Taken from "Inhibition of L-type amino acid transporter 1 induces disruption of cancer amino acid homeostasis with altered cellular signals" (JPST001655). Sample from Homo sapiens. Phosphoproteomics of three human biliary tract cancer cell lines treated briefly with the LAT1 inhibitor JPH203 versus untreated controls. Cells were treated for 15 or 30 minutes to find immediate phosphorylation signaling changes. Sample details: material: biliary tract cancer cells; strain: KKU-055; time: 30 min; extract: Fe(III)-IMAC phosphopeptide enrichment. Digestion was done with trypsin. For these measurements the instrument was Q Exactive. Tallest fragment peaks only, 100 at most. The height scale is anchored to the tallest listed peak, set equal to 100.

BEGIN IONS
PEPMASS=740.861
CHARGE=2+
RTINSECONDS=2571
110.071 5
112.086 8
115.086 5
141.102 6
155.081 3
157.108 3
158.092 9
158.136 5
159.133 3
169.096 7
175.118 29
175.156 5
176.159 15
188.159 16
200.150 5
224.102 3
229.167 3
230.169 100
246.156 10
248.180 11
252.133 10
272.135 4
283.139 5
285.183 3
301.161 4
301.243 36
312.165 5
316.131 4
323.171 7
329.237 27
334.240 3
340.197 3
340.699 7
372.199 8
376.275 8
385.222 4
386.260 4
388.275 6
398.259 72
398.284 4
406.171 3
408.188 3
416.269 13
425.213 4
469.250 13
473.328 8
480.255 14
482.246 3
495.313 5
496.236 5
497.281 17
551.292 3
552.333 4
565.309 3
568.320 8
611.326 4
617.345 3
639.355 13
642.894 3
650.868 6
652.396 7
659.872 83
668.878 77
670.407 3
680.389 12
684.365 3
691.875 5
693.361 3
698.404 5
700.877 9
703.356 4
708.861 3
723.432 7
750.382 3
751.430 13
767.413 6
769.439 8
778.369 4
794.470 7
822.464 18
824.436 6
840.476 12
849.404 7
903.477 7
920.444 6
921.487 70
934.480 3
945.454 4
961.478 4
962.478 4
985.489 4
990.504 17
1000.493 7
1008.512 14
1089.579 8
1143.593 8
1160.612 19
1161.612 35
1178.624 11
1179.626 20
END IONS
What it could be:
1. (tmt)-VS(ph)PGQAAPAM(ox)AR (firm, 99%)
Modified residues: a TMT 6/10/11-plex tag on the N-terminus, phosphorylation on S2 and oxidation on M10; Monoisotopic mass: 1479.7108 Da; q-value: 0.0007; Source protein: Tonsoku-like protein (TONSL, Q96HA7); Protein positions: 718-729; Precursor neutral mass: 1479.707 Da
Fragment annotation: 175.12 -> y1 +R, 246.16 -> y2 +A, 703.36 -> y7, 985.49 -> y10 +PGQ, 329.24 -> b1 +(tmt)-V, 496.24 -> b2 +S(ph), 778.37 -> b5 +PGQ, 849.40 -> b6 +A, 920.44 -> b7 +A, 157.11 -> y1-H2O, 158.09 -> y1-NH3, 497.28 -> y5-CH4SO, 568.32 -> y6-CH4SO, 639.36 -> y7-CH4SO, 767.41 -> y8-CH4SO, 824.44 -> y9-CH4SO, 921.49 -> y10-CH4SO, 398.26 -> b2-H3PO4, 495.31 -> b3-H3PO4, 552.33 -> b4-H3PO4, 680.39 -> b5-H3PO4, 751.43 -> b6-H3PO4, 822.46 -> b7-H3PO4, 301.24 -> a1, 691.88 -> precursor-H3PO4 2+, 708.86 -> precursor-CH4SO 2+, 283.14 -> internal PGQ, 316.13 -> internal PAM(ox), 425.21 -> internal PGQAA, 112.09 -> R-NH3 immonium, 230.17 -> whole tag